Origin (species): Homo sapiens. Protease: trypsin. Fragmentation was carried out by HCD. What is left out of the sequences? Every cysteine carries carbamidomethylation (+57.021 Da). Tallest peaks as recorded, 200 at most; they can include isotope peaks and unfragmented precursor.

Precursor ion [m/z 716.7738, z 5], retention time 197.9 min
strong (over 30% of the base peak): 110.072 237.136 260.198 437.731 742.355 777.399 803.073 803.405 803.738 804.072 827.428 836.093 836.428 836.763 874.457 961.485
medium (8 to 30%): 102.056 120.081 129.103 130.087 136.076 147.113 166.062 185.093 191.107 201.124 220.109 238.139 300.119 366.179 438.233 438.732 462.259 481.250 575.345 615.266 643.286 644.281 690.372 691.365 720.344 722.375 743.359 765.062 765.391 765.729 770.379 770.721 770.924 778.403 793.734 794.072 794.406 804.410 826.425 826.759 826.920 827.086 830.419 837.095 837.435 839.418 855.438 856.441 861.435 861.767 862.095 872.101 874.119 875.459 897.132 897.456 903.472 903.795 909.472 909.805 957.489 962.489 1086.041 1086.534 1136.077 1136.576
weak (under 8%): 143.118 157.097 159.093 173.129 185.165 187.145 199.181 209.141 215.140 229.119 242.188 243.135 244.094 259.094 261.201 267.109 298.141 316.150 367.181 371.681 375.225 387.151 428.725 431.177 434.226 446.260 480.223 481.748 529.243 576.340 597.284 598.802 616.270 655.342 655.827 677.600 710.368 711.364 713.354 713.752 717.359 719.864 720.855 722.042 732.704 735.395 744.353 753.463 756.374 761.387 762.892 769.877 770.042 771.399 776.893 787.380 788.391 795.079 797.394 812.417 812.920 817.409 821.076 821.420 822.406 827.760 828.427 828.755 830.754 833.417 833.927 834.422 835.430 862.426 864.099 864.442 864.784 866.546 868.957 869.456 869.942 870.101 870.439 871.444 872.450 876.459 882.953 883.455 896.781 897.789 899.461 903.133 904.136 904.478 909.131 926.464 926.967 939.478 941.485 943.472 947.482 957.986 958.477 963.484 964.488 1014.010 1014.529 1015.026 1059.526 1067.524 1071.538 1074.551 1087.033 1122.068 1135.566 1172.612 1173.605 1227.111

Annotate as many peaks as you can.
[(147.113, "y1+ +K"), (260.198, "y2+ +I"), (375.225, "y3+ +D"), (462.259, "y4+ +S"), (575.345, "y5+ +L"), (690.372, "y6+ +D"), (777.399, "y7+ +S"), (874.457, "y8+ +P"), (437.731, "y8++"), (961.485, "y9+ +S"), (481.250, "y9++"), (871.444, "y23+++"), (909.131, "y24+++ +L"), (237.136, "b2+ +VH"), (366.179, "b3+ +E"), (529.243, "b4+ +Y"), (643.286, "b5+ +N"), (742.355, "b6+ +V"), (371.681, "b6++"), (855.438, "b7+ +L"), (957.489, "b16++"), (722.042, "b18+++ +IH"), (765.062, "b19+++ +E"), (803.073, "b20+++ +N"), (836.093, "b21+++ +V"), (129.103, "y1-H2O+"), (130.087, "y1-NH3+"), (242.188, "y2-H2O+"), (856.441, "y8-H2O+"), (428.725, "y8-H2O++"), (943.472, "y9-H2O+"), (209.141, "a2+"), (157.097, "int. SP-CO"), (173.129, "int. LS-CO"), (185.093, "int. SP"), (187.145, "int. TL-CO"), (201.124, "int. LS"), (215.140, "int. TL"), (229.119, "int. DL"), (243.135, "int. LE"), (244.094, "int. EN"), (259.094, "int. EE"), (267.109, "int. HE"), (298.141, "int. SDL-H2O"), (300.119, "int. PSD"), (316.150, "int. SDL"), (387.151, "int. SPSD"), (431.177, "int. DLSD"), (480.223, "int. HENV"), (615.266, "int. PSDLSD"), (102.056, "imm E"), (110.072, "imm H"), (136.076, "imm Y"), (238.139, "b2+ isotope"), (261.201, "y2+ isotope"), (367.181, "b3+ isotope"), (438.233, "y8++ isotope"), (438.732, "y8++ 2nd isotope"), (481.748, "y9++ isotope"), (616.270, "int. PSDLSD isotope"), (722.375, "b18+++ isotope"), (743.359, "b6+ isotope"), (765.391, "b19+++ isotope"), (765.729, "b19+++ 2nd isotope"), (778.403, "y7+ isotope"), (803.405, "b20+++ isotope"), (803.738, "b20+++ 2nd isotope"), (804.072, "b20+++ 3rd isotope"), (836.428, "b21+++ isotope"), (836.763, "b21+++ 2nd isotope"), (837.095, "b21+++ 3rd isotope"), (875.459, "y8+ isotope"), (876.459, "y8+ 2nd isotope"), (909.472, "y24+++ isotope"), (909.805, "y24+++ 2nd isotope"), (957.986, "b16++ isotope"), (962.489, "y9+ isotope"), (963.484, "y9+ 2nd isotope"), (964.488, "y9+ 3rd isotope")]

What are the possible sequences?
#1 VHEYNVLLETLSRTEEIHENVISPSDLSDIK (0.99)